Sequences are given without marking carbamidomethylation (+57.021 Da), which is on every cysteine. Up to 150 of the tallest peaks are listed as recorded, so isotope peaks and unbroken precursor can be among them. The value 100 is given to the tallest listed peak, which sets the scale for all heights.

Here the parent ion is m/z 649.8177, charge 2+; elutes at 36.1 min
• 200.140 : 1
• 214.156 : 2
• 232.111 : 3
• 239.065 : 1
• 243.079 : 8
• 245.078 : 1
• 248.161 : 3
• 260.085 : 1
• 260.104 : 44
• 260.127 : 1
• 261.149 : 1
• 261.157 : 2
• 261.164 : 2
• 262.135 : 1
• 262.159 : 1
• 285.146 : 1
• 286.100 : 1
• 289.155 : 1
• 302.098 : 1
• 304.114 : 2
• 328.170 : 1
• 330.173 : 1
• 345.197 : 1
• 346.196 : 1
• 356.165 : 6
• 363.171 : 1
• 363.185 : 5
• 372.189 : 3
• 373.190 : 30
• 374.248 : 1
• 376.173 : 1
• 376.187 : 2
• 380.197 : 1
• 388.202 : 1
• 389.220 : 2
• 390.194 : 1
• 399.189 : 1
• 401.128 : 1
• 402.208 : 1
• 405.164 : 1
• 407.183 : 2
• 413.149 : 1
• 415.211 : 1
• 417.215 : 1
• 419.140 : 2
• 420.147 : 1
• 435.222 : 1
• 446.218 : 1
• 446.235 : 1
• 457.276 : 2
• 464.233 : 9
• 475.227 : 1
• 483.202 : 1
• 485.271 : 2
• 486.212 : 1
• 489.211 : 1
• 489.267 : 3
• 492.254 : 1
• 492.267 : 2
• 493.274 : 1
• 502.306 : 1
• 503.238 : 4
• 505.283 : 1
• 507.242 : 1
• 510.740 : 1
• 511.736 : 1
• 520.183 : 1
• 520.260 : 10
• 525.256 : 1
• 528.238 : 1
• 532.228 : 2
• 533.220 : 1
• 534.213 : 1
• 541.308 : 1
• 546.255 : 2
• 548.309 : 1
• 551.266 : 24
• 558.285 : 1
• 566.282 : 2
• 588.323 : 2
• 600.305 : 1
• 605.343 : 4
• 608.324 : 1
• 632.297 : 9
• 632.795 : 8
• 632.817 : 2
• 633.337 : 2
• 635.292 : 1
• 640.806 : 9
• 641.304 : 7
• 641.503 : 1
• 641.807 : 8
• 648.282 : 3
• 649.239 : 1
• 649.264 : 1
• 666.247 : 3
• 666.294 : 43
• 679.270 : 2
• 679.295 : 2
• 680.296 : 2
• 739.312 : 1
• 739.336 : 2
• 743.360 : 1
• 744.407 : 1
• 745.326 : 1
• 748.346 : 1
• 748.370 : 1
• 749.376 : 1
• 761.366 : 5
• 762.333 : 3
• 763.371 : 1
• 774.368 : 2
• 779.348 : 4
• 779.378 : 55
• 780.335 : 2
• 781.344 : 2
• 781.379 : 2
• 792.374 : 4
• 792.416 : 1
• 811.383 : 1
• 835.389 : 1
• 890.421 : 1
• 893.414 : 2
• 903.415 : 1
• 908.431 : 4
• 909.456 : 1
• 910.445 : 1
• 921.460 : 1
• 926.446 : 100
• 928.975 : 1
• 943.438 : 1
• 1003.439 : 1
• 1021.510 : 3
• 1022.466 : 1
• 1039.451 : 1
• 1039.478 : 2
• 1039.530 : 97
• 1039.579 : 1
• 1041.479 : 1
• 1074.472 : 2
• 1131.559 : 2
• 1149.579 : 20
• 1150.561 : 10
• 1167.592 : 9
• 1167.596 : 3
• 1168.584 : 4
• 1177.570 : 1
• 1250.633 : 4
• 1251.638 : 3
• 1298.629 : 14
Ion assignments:
248.161,y2 +TK
363.185,y3 +D
464.233,y4 +T
551.266,y5 +S
666.294,y6 +D
779.378,y7 +L
390.194,y7(2+)
926.446,y8 +F
1039.530,y9 +I
1167.592,y10 +Q
260.104,b2 +MQ
373.190,b3 +I
520.260,b4 +F
633.337,b5 +L
748.370,b6 +D
446.218,y4-H2O
761.366,y7-H2O
908.431,y8-H2O
1021.510,y9-H2O
1149.579,y10-H2O
1150.561,y10-NH3
243.079,b2-NH3
356.165,b3-NH3
503.238,b4-NH3
232.111,a2
345.197,a3
492.267,a4
605.343,a5
640.806,p-H2O(2+)
1298.629,p
261.157,int IF
304.114,int DST
376.187,int FLD
389.220,int QIF
405.164,int STDT
419.140,int DSTD
489.267,int IFLD
420.147,int DSTD iso1
493.274,a4 iso1
641.304,p-H2O(2+) iso1
641.807,p-H2O(2+) iso2
749.376,b6 iso1
Proposed sequence: MQIFLDSTDTK - almost certain, 99%
Formula: C56H91N13O20S
Mass error: -1.2 ppm
Precursor neutral mass: 1297.621 Da

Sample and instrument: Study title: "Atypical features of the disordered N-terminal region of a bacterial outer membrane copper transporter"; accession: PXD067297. Taxon: Caulobacter vibrioides NA1000. The sample: strain: NA1000; medium: PYE. The digesting enzyme was trypsin. Source instrument: timsTOF Pro.